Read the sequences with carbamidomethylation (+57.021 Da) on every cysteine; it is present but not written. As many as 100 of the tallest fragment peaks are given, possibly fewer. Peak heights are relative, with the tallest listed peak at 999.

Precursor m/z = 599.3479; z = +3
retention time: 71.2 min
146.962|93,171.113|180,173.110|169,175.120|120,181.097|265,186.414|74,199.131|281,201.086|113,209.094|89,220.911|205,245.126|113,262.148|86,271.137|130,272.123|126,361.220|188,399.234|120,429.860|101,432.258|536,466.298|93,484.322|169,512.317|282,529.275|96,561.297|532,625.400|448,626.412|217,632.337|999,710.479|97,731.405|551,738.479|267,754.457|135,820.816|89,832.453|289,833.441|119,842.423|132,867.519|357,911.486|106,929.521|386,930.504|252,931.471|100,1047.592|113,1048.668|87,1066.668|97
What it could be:
- KGNVILLEPTVAEAVSR, 0.99
Formula: C79H138N22O25
Cleavages seen: 13 of 16
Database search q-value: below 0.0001
Taxon: Streptococcus pneumoniae
Residues whose order the peaks leave open: K1-V4
Peak assignments: 171.113 (internal VA), 175.120 (y1), 201.086 (internal AE), 245.126 (y2-NH3), 262.148 (y2), 272.123 (internal AEA), 361.220 (y3), 399.234 (b4), 432.258 (y4), 484.322 (a5), 512.317 (b5), 561.297 (y5), 625.400 (b6), 632.337 (y6), 731.405 (y7), 738.479 (b7), 832.453 (y8), 867.519 (b8), 911.486 (y9-H2O), 929.521 (y9)

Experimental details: Organisms in this study: Streptococcus pneumoniae TIGR4 and Streptococcus pneumoniae D39. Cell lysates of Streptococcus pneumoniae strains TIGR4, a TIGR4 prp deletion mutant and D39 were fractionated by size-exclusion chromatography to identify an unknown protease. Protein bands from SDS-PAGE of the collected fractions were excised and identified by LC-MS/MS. Recorded for this sample: strain: D39; genotype: wild type; material: cell lysate; extract: size-exclusion fractions 4-5, >10 kDa, SDS-PAGE band. Peptides were produced with trypsin as the protease. Instrument = Q Exactive HF.